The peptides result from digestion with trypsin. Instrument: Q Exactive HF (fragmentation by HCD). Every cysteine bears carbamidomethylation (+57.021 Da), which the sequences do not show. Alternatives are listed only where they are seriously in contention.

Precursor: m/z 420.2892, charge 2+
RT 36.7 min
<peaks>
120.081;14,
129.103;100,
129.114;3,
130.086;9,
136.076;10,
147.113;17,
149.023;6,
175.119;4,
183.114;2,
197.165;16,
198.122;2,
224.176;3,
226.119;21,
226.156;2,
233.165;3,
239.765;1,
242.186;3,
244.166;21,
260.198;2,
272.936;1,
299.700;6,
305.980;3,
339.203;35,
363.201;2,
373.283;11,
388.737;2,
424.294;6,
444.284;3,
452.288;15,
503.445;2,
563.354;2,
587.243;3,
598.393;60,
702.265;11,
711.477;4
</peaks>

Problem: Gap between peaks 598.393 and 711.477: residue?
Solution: The step is 113.084; leucine or isoleucine (L/I) has residue mass 113.084 and matches it.

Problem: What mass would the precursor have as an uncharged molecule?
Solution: Applying (m/z − 1.00728) × 2 yields 838.564 Da.

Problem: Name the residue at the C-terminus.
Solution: K, that is, lysine.

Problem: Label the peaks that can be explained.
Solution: {"y1": 147.113, "y2": 260.198, "y3": 373.283, "y5": 598.393, "y5++": 299.700, "y6": 711.477, "b2": 242.186, "y1-H2O": 129.103, "y1-NH3": 130.086, "b2-H2O": 224.176, "b5-NH3": 563.354, "internal IPQ": 339.203, "internal IPQL": 452.288}

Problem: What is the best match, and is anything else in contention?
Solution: KIPQLIK
How sure: 0.99